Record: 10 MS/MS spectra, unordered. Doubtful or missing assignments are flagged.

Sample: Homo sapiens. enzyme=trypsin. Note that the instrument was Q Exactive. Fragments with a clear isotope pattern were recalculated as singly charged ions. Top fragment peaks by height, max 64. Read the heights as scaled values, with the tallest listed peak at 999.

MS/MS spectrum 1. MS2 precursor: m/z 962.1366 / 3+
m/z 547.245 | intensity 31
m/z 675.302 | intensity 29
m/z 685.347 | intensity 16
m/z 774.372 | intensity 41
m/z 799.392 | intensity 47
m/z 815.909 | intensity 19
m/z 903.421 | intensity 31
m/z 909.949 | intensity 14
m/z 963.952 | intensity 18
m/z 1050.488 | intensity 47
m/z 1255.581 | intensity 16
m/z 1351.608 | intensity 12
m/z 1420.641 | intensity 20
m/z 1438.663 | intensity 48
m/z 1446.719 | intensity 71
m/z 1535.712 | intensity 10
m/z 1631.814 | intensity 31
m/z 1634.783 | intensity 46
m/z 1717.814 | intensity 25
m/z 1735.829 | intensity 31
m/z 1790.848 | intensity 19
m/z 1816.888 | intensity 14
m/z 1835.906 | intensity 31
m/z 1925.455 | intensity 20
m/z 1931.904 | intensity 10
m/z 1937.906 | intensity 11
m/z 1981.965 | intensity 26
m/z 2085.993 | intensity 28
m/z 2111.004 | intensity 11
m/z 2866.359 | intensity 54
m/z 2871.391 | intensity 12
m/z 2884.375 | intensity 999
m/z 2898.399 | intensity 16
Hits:
- VKDINDNPPTC(cam)PSPVTVFEVQENER (very strong)
Theoretical neutral mass: 2883.3709 Da | Error: +5.9 ppm | Intensity explained: 87% | Species: Homo sapiens | Neutral mass: 2883.388 Da
Interpreted peaks: {"y4": 547.245, "y5": 675.302, "b6": 685.347, "y6": 774.372, "b7": 799.392, "y14 2+": 815.909, "y7": 903.421, "y8": 1050.488, "b13-H2O": 1420.641, "b13": 1438.663, "y12": 1446.719, "b14": 1535.712, "b15": 1634.783, "b16-H2O": 1717.814, "b16": 1735.829, "y15": 1790.848, "b17-H2O": 1816.888, "b18": 1981.965, "y18": 2085.993, "b19": 2111.004, "p": 2884.375}

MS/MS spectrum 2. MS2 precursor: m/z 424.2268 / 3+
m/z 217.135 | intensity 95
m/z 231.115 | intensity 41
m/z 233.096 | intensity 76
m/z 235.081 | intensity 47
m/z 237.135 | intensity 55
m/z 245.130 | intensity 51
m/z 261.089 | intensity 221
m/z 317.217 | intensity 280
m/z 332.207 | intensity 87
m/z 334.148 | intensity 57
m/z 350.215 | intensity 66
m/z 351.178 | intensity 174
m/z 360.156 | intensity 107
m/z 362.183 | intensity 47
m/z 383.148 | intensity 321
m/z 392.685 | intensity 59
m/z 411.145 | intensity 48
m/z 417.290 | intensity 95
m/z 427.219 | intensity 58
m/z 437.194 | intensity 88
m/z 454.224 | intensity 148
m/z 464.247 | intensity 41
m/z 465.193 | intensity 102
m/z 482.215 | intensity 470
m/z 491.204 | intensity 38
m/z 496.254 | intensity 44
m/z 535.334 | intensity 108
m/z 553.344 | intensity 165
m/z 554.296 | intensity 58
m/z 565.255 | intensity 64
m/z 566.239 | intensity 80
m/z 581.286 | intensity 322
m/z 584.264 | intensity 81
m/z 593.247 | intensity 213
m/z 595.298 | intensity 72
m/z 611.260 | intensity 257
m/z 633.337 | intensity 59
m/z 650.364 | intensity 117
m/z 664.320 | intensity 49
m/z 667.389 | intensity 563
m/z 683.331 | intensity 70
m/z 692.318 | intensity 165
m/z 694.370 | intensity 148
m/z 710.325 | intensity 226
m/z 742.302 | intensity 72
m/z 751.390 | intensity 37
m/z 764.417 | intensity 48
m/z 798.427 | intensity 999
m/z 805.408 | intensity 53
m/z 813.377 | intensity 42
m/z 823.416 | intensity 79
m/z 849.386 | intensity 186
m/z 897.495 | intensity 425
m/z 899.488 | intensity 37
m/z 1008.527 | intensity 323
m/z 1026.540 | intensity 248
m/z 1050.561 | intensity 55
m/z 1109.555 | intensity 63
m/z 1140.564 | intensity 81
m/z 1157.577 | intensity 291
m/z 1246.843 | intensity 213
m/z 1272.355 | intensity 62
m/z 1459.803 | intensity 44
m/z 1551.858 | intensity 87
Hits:
- LMEVMNHVLGK (very strong)
Theoretical neutral mass: 1269.6573 Da | Error: +1.0 ppm | Intensity explained: 51% | Species: Homo sapiens | Neutral mass: 1269.659 Da
Interpreted peaks: {"a2": 217.135, "b2": 245.130, "y3": 317.217, "HVL internal": 350.215, "NHV internal": 351.178, "MEV internal": 360.156, "MNH internal": 383.148, "VMNH internal": 482.215, "y5": 553.344, "y6-NH3": 650.364, "y6": 667.389, "y7": 798.427, "y8": 897.495, "y9-H2O": 1008.527, "y9": 1026.540, "y10": 1157.577}

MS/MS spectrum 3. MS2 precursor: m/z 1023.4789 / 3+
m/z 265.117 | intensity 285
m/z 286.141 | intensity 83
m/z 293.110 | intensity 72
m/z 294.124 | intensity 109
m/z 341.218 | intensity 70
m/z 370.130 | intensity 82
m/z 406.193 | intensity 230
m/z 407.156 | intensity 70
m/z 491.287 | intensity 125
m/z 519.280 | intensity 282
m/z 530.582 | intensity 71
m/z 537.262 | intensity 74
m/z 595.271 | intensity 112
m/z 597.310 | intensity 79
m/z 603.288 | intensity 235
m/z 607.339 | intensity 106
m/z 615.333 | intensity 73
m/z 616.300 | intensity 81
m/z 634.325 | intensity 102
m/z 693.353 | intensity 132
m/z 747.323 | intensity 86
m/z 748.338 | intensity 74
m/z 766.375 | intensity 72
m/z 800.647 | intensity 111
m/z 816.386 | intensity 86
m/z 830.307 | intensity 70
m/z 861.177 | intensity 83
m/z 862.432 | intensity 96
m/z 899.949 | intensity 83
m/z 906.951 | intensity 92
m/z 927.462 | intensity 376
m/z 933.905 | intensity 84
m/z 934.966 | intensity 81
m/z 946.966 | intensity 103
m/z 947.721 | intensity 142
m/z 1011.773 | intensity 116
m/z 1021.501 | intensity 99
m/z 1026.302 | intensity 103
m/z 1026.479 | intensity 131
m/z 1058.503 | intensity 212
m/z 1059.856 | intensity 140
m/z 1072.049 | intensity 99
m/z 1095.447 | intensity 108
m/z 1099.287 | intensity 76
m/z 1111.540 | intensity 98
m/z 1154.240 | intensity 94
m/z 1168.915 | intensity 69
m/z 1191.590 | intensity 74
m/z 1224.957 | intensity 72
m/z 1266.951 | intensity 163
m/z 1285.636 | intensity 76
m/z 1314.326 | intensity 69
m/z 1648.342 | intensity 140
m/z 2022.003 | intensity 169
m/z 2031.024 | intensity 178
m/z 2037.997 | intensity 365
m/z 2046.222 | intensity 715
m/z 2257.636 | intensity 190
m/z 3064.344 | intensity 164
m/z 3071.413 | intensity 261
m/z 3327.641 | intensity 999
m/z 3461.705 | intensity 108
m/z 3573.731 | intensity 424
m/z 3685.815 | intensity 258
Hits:
- ENYRFHAINGYIM(ox)DTLPGLVMAQDQR (weak)
Neutral mass: 3067.415 Da
Interpreted peaks: {"b3": 407.156, "y6": 748.338, "b17 2+": 1026.479, "b19 2+": 1111.540, "y18": 2037.997}

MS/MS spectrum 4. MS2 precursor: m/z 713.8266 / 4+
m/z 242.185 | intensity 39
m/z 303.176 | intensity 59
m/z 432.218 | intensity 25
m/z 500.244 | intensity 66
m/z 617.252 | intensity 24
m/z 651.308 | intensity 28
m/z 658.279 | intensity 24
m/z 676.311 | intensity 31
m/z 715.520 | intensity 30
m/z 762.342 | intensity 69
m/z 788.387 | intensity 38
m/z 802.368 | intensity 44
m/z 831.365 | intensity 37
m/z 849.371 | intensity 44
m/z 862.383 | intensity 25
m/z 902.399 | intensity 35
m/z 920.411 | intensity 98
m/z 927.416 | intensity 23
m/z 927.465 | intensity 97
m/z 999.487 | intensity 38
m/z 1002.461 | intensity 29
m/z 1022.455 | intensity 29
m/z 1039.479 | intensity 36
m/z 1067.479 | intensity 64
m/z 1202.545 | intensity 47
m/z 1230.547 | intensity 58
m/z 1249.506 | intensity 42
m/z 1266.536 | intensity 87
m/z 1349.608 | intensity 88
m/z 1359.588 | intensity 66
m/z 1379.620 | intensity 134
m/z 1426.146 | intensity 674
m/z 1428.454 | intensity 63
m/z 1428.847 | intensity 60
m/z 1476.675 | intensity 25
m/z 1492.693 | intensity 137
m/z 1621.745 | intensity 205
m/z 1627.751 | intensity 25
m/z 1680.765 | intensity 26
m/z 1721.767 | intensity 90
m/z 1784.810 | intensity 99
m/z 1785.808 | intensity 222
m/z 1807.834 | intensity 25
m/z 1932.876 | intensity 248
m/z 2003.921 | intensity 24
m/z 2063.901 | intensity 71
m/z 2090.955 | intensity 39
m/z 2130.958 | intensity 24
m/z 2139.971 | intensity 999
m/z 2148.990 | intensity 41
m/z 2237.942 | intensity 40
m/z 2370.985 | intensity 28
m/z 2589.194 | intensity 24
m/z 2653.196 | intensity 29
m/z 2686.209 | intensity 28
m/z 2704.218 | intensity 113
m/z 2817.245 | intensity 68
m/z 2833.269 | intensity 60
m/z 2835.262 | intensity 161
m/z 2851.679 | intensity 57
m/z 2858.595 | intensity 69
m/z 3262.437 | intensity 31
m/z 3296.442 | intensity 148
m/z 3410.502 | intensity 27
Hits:
- QMSLTNSSAC(cam)HLLC(cam)WAGTQETTDIK (weak)
Neutral mass: 2851.277 Da
Interpreted peaks: {"y2-H2O": 242.185, "b6-NH3": 658.279, "b7": 762.342, "b8-H2O": 831.365, "b8": 849.371, "b9-H2O": 902.399, "b9": 920.411, "y17 2+": 1002.461, "b22-H2O 2+": 1230.547, "y16": 1932.876, "y17": 2003.921, "y18": 2090.955}

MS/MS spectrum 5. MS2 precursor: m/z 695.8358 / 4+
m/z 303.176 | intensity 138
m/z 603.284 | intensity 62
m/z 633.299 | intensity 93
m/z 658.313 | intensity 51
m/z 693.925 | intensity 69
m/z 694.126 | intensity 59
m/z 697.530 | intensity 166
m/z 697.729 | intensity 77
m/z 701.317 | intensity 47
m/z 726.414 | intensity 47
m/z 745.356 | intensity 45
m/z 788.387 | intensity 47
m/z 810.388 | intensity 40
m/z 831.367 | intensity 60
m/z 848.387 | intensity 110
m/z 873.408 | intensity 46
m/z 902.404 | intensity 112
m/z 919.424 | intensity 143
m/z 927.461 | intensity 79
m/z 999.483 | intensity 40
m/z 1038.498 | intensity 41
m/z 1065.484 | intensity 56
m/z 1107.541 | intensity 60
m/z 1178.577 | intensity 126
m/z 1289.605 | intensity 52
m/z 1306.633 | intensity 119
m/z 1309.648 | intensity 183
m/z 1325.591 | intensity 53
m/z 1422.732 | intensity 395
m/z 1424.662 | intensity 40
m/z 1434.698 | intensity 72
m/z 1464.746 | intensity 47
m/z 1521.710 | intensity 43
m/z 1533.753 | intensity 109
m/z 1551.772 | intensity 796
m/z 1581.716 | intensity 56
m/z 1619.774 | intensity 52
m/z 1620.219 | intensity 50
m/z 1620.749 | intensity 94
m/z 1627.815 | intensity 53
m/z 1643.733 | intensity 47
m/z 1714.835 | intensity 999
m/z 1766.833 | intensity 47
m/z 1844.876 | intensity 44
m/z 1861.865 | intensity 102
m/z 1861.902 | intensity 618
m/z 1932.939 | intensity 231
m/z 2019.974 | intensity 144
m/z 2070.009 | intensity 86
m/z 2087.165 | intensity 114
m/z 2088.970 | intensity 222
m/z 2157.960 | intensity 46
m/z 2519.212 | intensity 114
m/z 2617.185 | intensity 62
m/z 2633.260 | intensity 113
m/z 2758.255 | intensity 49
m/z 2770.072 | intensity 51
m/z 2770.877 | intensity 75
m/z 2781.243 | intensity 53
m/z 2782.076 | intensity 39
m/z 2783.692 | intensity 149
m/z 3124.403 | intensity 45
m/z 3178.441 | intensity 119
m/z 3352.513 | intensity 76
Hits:
- LDFTAWNAAIGGAAGGGGTGLQEQQM(ox)SR (weak)
Neutral mass: 2779.314 Da
Interpreted peaks: {"b7-NH3": 831.367, "b7": 848.387, "b8-NH3": 902.404, "b8": 919.424, "y12-H2O": 1289.605, "y27-NH3 2+": 1325.591, "y17": 1620.749, "y20-NH3": 1844.876, "y20": 1861.865, "y21": 1932.939, "b26": 2519.212}

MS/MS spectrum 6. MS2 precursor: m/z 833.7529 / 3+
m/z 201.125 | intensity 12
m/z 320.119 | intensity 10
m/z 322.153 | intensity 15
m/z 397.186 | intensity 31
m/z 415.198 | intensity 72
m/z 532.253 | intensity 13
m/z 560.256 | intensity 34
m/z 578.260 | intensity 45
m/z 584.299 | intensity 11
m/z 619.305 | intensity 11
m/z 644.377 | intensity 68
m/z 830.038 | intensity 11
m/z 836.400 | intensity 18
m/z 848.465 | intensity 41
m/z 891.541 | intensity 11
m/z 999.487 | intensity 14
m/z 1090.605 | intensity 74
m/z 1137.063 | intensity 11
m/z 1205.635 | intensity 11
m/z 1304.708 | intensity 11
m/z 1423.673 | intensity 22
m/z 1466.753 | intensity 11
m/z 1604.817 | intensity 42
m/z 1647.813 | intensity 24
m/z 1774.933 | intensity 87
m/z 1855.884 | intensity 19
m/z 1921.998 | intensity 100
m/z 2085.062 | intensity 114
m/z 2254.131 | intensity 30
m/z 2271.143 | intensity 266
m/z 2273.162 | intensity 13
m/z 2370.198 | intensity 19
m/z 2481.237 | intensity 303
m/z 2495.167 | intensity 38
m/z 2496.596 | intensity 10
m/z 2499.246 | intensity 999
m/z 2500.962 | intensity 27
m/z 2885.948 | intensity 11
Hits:
- EVWYFGLHYVDNKGFPTWLK (very strong)
Theoretical neutral mass: 2498.2423 Da | Error: -2.2 ppm | Intensity explained: 79% | Species: Homo sapiens | Neutral mass: 2498.237 Da
Interpreted peaks: {"a2": 201.125, "b3-H2O": 397.186, "b3": 415.198, "FPTW internal": 532.253, "b4-H2O": 560.256, "b4": 578.260, "y5": 644.377, "y7": 848.465, "y9": 1090.605, "y10": 1205.635, "y11": 1304.708, "y13": 1604.817, "y15": 1774.933, "b15": 1855.884, "y16": 1921.998, "y17": 2085.062, "y18-NH3": 2254.131, "y18": 2271.143, "y19": 2370.198, "p": 2499.246}

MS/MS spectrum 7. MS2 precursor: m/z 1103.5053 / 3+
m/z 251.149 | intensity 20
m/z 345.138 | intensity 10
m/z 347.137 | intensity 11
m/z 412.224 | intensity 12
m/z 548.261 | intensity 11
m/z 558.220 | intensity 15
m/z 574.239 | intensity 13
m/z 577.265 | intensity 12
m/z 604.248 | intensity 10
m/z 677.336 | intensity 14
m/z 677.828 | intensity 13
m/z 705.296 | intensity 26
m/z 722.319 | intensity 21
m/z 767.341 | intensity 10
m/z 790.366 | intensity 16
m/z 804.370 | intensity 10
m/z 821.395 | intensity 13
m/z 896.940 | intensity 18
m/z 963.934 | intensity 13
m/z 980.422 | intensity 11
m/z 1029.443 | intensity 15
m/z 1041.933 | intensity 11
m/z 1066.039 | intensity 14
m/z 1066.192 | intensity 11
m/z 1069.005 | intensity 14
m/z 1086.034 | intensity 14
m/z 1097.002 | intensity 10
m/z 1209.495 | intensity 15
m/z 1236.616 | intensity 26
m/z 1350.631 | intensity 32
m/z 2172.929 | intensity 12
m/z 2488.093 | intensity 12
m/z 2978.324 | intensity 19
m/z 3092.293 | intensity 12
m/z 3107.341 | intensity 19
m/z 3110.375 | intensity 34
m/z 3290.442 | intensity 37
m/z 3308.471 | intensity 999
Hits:
- TVMENFVAFVDKC(cam)C(cam)AADDKEAC(cam)FAVEGPK (weak)
Neutral mass: 3307.494 Da
Interpreted peaks: {"y4-H2O": 412.224, "b5-NH3": 558.220, "b6-NH3": 705.296, "b6": 722.319, "y15 2+": 804.370, "b7": 821.395, "y12": 1350.631, "y22": 2488.093, "p": 3308.471}

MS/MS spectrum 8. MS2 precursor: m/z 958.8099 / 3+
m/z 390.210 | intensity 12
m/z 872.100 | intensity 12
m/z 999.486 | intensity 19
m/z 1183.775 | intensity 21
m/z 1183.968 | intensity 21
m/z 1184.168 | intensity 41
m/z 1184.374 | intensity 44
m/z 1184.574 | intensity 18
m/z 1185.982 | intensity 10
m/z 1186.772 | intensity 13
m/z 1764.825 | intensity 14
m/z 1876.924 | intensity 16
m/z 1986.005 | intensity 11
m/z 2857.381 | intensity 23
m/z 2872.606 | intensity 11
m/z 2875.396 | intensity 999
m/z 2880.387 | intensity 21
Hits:
- FNKEQQNAFYEILHLPNLNEEQR (weak)
Neutral mass: 2873.408 Da
Interpreted peaks: {"b3": 390.210, "y8": 999.486, "y16": 1986.005}

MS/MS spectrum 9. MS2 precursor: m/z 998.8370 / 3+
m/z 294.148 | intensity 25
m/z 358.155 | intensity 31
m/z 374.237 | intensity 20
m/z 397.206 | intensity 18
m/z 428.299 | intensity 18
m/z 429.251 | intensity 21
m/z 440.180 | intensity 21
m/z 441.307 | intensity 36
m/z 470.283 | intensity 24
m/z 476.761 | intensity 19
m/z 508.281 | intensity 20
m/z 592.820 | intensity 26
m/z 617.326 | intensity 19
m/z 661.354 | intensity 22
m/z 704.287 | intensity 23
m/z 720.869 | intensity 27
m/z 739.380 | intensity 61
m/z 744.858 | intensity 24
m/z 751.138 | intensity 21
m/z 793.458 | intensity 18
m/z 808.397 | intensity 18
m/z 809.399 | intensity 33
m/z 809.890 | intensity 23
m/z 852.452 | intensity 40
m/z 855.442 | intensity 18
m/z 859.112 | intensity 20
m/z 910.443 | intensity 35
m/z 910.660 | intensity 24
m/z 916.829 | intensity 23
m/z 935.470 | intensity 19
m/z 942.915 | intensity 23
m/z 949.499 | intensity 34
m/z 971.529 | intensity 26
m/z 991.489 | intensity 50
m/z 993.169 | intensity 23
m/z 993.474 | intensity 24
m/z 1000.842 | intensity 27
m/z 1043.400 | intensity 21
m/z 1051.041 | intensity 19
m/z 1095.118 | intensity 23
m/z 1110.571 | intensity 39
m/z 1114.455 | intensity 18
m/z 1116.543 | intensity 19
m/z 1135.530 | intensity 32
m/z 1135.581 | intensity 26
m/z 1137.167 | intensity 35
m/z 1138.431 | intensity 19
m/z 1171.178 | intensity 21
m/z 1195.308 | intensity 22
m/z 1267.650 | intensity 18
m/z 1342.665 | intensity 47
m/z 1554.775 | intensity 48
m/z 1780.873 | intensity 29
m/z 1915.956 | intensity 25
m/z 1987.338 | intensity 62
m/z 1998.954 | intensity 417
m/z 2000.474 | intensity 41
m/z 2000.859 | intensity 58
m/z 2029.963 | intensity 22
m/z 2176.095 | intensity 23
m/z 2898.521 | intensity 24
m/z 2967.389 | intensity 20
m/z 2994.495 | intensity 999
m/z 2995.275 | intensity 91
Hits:
- TLLIVSHDQGFLDDVC(cam)TDIIHLDAQR (weak)
Neutral mass: 2993.489 Da
Interpreted peaks: {"b4": 441.307, "y12 2+": 720.869, "y6": 739.380, "y7": 852.452, "p-NH3 3+": 993.169, "b14": 1554.775, "b18": 2029.963, "p": 2994.495}

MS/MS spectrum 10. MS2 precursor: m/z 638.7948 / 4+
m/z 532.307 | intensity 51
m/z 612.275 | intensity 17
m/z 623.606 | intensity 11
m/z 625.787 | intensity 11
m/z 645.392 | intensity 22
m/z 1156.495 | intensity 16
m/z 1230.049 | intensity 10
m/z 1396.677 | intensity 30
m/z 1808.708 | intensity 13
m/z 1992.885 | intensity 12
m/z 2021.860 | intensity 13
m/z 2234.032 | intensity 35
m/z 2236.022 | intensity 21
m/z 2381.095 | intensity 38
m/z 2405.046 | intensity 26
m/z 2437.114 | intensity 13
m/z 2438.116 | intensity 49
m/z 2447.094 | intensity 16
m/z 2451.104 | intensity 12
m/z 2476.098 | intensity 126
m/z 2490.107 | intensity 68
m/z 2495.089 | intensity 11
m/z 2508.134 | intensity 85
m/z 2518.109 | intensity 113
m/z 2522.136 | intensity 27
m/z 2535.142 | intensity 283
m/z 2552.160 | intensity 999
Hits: none found
Neutral mass: 2551.150 Da